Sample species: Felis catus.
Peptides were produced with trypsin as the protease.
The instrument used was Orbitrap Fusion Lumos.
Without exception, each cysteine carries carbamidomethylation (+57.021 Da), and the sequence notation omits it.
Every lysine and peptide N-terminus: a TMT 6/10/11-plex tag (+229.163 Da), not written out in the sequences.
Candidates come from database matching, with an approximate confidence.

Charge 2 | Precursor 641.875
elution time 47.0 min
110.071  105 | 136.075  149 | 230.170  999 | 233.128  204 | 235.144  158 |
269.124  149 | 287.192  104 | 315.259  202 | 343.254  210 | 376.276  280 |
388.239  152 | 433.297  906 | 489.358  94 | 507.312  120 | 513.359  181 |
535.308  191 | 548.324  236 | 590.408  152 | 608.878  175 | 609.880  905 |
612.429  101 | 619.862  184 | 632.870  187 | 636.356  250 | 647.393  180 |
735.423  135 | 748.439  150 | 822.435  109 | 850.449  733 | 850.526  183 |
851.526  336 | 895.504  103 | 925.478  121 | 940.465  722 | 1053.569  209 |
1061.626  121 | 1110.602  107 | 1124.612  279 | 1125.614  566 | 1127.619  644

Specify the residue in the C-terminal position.
Lysine [K].

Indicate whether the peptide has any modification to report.
No, none to report.

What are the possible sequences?
GTFTVDGK
Posterior probability: 99%
Other possibilities: n/a

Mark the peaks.
y1 at 376.276, y2 at 433.297, y3 at 548.324, y4 at 647.393, y5 at 748.439, y6 at 895.504, b1 at 287.192, b2 at 388.239, b3 at 535.308, b4 at 636.356, b5 at 735.423, b6 at 850.449, a3 at 507.312, parent-H2O 2+ at 632.870, cleaved tag at 230.170

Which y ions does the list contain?
y1, y2, y3, y4, y5 and y6.

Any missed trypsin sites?
No, none.

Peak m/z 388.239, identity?
The identity of the m/z 388.239 peak is b2: the first 2 residues (GT), charge 1+.